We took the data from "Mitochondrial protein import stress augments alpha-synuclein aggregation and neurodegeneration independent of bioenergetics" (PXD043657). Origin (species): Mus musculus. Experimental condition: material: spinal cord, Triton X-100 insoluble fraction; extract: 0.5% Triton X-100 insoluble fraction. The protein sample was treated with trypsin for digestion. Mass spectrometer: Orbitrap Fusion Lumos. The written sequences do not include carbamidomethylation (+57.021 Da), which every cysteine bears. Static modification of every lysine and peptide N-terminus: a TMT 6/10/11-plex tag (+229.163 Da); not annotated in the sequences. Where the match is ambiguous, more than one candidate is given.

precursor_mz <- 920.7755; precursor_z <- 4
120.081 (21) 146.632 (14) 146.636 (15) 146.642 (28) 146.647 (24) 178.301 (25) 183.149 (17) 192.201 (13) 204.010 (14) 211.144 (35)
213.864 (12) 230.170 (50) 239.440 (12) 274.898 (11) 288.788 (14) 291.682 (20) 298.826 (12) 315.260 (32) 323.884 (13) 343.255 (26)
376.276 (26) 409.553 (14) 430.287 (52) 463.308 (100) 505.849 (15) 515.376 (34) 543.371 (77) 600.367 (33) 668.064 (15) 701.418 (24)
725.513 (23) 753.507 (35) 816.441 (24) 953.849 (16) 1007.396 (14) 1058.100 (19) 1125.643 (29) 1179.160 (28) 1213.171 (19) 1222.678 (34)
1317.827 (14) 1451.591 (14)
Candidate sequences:
- ISLPLPTFSSLNLRETNLESLPLVDTHSK [probable, 90%]
Protein's organism: Mus musculus
Measured neutral mass: 3679.073 Da
Stretches of unproven order: P4-L5, P6-L21, P22-V24
Peak annotations:
463.308 y2+
543.371 b3+
430.287 b2+
230.170 cleaved tag
753.507 b5+
211.144 internal LP
515.376 a3+
600.367 y3+
315.260 a1+
1125.643 y8+
376.276 y1+
343.255 b1+
816.441 y5+
701.418 y4+
725.513 a5+
120.081 immonium F
291.682 y3-H2O++
1213.171 b20-NH3++
183.149 internal LP-CO